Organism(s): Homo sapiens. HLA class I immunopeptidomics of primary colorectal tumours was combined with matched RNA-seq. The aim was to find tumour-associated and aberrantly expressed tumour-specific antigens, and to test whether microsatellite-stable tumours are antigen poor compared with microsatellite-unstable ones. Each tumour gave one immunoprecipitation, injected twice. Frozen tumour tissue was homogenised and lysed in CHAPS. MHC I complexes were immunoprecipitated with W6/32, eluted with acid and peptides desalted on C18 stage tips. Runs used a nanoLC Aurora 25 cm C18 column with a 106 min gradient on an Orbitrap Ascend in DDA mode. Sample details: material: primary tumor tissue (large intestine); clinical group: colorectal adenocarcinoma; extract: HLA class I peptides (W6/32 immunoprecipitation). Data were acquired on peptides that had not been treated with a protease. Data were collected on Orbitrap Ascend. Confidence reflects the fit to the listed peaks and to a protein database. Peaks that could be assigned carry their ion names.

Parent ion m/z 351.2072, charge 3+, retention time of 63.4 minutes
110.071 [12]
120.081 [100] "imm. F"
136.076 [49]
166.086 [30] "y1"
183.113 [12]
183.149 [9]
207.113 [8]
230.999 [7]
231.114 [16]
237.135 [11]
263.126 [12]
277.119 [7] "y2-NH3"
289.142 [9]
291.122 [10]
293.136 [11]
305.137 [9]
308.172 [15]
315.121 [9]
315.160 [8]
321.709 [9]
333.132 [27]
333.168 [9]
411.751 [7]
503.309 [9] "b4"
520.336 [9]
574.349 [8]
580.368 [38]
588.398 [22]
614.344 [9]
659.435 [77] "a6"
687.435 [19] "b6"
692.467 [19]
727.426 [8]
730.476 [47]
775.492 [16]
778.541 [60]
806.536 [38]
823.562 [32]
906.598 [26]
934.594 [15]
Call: RFKALAAQF (good, 90%)
PTMs: none
Calculated monoisotopic mass: 1050.5974 Da
Share of listed intensity explained: 28%
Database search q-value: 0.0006
Protein match: Meiosis regulator and mRNA stability factor 1 (MARF1, Q9Y4F3)
Species: Homo sapiens
Observed mass: 1050.600 Da
Residues whose order the peaks leave open: R1-A4, L5-A6, A7-Q8